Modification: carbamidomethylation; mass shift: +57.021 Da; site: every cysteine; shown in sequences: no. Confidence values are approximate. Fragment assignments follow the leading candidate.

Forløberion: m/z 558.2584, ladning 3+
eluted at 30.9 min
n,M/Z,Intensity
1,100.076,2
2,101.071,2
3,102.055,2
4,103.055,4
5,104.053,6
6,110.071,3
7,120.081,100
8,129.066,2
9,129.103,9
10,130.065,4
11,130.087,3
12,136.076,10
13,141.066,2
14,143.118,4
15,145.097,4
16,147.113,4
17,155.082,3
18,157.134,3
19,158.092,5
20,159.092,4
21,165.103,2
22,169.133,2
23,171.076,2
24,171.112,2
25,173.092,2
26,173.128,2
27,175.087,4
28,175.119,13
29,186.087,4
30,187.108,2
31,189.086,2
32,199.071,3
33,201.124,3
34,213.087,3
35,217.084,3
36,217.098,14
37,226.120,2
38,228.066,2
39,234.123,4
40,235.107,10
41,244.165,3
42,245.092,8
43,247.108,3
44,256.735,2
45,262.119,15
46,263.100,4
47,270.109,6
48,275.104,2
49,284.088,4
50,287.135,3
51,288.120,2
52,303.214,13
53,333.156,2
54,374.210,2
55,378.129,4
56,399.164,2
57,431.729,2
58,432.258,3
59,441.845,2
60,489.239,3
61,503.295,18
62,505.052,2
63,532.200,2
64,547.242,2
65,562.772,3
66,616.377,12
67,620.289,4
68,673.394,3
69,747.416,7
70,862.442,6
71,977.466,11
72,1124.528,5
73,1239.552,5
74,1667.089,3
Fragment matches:
  175.119 y1
  303.214 y2
  432.258 y3
  503.295 y4
  616.377 y5
  747.416 y6
  374.210 y6++
  862.442 y7
  431.729 y7++
  977.466 y8
  489.239 y8++
  1124.528 y9
  562.772 y9++
  1239.552 y10
  620.289 y10++
  262.119 b2
  333.156 b3
  158.092 y1-NH3
  245.092 b2-NH3
  532.200 b5-NH3
  234.123 a2
  145.097 internal-AT-CO
  155.082 internal-AT-H2O
  173.092 internal-AT
  186.087 internal-NA
  189.086 internal-TD-CO
  199.071 internal-TD-H2O
  217.084 internal-TD
  235.107 internal-DF-CO
  263.100 internal-DF
  270.109 internal-ATD-H2O
  287.135 internal-NAT
  288.120 internal-ATD
  378.129 internal-DFD
  102.055 immonium E
  104.053 immonium M
  120.081 immonium F
Top hit: FNATDFDDMLAEKR (very high)
Molecular formula: C72H109N19O25S; Theoretical neutral mass: 1671.7563 Da; Error: -1.7 ppm; Explained intensity: 71%; Bonds covered: 12 of 13; Organism: Ctenopharyngodon idella

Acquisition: The digestion used trypsin. Analysis was carried out on Q Exactive HF.